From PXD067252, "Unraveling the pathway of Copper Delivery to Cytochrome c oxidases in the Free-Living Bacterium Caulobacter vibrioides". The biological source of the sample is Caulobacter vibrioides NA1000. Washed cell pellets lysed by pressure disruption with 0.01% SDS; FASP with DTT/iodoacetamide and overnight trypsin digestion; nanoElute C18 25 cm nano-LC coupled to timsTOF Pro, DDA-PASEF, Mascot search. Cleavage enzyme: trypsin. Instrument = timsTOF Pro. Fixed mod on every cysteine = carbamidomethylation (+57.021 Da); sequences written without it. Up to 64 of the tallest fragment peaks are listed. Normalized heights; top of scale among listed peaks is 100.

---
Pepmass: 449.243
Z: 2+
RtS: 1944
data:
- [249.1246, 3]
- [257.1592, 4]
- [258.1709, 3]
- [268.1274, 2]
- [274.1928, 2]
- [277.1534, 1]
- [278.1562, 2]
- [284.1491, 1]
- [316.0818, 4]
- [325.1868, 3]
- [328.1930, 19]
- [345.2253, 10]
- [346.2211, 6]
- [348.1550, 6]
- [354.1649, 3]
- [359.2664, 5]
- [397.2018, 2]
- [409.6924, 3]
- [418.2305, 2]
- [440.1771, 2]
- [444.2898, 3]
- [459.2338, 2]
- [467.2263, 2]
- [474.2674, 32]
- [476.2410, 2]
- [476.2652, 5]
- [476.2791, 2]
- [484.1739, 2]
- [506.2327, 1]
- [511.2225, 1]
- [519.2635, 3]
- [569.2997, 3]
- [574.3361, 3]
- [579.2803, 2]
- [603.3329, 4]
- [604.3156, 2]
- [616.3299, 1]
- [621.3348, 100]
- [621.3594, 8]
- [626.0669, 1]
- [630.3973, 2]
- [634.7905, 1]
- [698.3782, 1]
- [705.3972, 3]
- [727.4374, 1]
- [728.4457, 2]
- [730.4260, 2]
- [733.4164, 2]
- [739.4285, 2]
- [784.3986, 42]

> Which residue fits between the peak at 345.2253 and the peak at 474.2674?
The interval measures 129.0421 and matches glutamate (E), residue mass 129.0426.

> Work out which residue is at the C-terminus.
Arginine, i.e. R.

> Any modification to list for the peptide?
None to report.

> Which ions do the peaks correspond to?
y2-NH3 at 257.16, b2 at 277.15, y3-NH3 at 328.19, y3 at 345.23, int(FEA) at 348.16, y4 at 474.27, int(YFEA) at 511.22, y5-H2O at 603.33, y5-NH3 at 604.32, y5 at 621.33, y6 at 784.40

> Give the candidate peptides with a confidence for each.
1. LYFEAVR (very strong)

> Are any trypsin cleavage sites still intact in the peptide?
Missed cleavages: none.